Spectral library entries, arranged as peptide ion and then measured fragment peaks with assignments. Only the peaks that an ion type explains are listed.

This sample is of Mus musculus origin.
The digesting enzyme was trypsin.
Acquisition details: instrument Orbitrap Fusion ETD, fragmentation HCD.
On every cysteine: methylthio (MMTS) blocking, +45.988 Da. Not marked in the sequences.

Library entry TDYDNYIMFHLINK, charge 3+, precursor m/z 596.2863
(120.080 100) (Imm-F)
(129.102 31) (y(1)-H2O)
(130.087 16) (y(1)-NH3)
(136.075 90) (Imm-Y)
(147.112 31) (y(1))
(189.087 23) (a(2))
(217.081 22) (b(2))
(261.159 39) (y(2))
(393.140 22) (internal YDN)
(416.175 13) (internal MFH)
(529.260 24) (internal IMFH)
(624.389 12) (y(5))
(771.450 15) (y(6))
(902.497 33) (y(7))
(1015.569 14) (y(8))
Conf.: 0.99

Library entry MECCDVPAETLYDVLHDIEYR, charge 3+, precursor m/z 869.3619
(136.075 38) (Imm-Y)
(141.102 15) (internal PA-CO)
(169.097 30) (internal PA)
(175.118 25) (y(1))
(233.095 81) (a(2))
(261.090 78) (b(2))
(279.098 13) (internal YD)
(298.140 35) (internal PAE)
(338.182 50) (y(2))
(399.188 26) (internal PAET)
(410.089 15) (b(3))
(414.029 46) (internal CCD)
(467.227 14) (y(3))
(512.274 17) (internal PAETL)
(543.068 12) (internal ECCD)
(580.310 49) (y(4))
(674.107 12) (b(5))
(695.339 40) (y(5))
(832.398 61) (y(6))
(908.453 15) (y(15)-H2O 2+)
(917.458 100) (y(15) 2+)
(945.481 53) (y(7))
(1044.546 40) (y(8))
(1045.552 44) (y(8) isotope)
(1159.581 60) (y(9))
(1322.642 65) (y(10))
(1536.755 20) (y(12))
(1833.894 13) (y(15))
Conf.: 0.99

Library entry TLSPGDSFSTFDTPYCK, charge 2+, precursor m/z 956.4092
(120.080 87) (Imm-F)
(129.102 46) (y(1)-H2O)
(130.086 24) (y(1)-NH3)
(136.076 73) (Imm-Y)
(147.113 38) (y(1))
(187.144 56) (a(2))
(215.139 68) (b(2))
(270.109 49) (internal PGD)
(296.111 25) (y(2))
(556.227 100) (y(4))
(657.276 51) (y(5))
(772.303 26) (y(6))
(805.832 81) (y(14) 2+)
(919.367 46) (y(7))
(1020.427 38) (y(8))
(1107.448 71) (y(9))
(1254.539 48) (y(10))
(1513.612 35) (y(13))
Conf.: 0.99